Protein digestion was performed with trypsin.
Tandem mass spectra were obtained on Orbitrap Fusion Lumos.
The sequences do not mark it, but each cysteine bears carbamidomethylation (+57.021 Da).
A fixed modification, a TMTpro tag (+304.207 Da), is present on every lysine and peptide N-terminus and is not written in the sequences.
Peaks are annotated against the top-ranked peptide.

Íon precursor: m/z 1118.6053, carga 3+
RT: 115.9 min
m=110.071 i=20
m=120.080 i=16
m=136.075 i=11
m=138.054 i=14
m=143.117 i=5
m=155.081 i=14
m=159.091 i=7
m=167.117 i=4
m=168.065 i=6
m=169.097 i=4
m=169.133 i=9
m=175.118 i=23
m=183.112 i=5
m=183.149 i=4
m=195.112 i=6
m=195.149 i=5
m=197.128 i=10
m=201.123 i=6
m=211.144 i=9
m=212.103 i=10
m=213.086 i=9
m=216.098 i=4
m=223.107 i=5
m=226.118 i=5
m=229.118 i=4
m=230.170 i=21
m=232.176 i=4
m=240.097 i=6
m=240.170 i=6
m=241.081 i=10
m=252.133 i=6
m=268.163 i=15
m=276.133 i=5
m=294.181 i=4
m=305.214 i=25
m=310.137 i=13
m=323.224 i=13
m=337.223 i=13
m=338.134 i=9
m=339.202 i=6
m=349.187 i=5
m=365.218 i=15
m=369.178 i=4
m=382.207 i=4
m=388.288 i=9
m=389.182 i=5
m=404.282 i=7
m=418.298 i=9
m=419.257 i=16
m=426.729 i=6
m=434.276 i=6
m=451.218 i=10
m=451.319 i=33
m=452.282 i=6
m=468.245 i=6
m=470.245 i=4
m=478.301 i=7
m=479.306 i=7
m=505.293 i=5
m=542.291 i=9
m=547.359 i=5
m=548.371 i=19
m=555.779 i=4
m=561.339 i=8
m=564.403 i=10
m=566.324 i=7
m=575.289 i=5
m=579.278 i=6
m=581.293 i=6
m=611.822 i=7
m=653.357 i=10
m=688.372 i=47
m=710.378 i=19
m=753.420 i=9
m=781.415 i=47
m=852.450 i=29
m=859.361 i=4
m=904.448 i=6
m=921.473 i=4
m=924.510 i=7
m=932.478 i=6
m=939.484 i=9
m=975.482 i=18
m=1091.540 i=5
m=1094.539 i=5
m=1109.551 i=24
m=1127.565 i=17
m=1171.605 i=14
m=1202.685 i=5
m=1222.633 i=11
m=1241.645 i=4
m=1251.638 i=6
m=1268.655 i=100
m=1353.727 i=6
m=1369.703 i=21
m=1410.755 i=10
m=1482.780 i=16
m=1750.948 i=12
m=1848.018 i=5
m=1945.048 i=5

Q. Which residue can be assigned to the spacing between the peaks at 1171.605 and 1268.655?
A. The two peaks differ by 97.050; this matches proline (P), residue mass 97.053.

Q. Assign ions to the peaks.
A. 120.080 -> immonium F | 155.081 -> internal GP | 167.117 -> internal PP-CO | 169.133 -> internal PV-CO | 175.118 -> y1 | 183.112 -> internal SL-H2O | 195.112 -> internal PP | 197.128 -> internal PV | 201.123 -> internal SL | 216.098 -> internal SQ | 229.118 -> internal DL | 252.133 -> internal GPP | 268.163 -> internal LGP | 294.181 -> internal PPV | 305.214 -> tag ion | 349.187 -> internal GPPP | 365.218 -> internal LGPP | 419.257 -> b1 | 470.245 -> y4-H2O | 478.301 -> internal PPGLL | 566.324 -> b2 | 575.289 -> y5 | 581.293 -> internal PPVATD | 653.357 -> b3 | 688.372 -> y6 | 710.378 -> b4 | 753.420 -> a5 | 781.415 -> b5 | 852.450 -> b6 | 904.448 -> y8 | 921.473 -> b7-H2O | 939.484 -> b7 | 975.482 -> y9 | 1109.551 -> b9-H2O | 1127.565 -> b9 | 1171.605 -> y11 | 1222.633 -> b10-H2O | 1251.638 -> y12-NH3 | 1268.655 -> y12 | 1353.727 -> b11 | 1369.703 -> y13 | 1410.755 -> b12 | 1482.780 -> y14

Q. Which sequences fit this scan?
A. NFSGAASTSLLGPPPGLLTPPVATDLSQNAR [99%]

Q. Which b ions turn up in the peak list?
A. b1, b2, b3, b4, b5, b6, b7, b9, b11 and b12.

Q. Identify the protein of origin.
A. Cell cycle and apoptosis regulator protein 2 (Ccar2, Q8VDP4), residues 17 to 47.